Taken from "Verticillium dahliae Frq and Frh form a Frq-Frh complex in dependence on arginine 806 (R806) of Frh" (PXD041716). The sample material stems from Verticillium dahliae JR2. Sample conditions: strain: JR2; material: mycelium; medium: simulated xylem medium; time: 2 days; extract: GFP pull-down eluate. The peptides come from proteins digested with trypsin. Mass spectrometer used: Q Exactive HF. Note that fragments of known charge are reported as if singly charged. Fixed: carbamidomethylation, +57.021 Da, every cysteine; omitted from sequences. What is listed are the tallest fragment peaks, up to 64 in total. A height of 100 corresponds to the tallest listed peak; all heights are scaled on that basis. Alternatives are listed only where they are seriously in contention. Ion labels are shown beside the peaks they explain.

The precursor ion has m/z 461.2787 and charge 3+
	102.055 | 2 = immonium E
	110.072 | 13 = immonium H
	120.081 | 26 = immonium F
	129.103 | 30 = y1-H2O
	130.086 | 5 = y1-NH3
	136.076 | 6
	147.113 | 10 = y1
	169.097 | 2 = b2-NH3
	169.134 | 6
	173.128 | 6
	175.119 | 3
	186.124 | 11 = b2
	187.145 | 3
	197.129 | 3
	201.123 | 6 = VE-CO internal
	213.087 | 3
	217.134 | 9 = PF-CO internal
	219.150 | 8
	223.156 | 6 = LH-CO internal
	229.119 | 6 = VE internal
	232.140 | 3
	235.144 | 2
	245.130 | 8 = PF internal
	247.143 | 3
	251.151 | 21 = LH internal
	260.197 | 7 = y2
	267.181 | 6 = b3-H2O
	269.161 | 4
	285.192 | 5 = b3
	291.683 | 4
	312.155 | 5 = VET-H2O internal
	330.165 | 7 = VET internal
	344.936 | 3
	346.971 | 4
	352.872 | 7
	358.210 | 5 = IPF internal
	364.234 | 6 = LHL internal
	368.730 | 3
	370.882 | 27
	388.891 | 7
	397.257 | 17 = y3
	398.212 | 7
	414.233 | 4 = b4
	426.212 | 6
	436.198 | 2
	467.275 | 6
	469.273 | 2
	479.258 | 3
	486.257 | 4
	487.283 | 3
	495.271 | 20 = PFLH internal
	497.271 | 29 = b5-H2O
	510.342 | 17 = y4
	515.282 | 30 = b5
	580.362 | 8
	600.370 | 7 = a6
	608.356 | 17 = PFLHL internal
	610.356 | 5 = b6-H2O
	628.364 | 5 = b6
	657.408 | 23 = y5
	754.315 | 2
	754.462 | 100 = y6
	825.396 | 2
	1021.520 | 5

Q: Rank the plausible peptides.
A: GKVETIPFLHLK
Match confidence: very high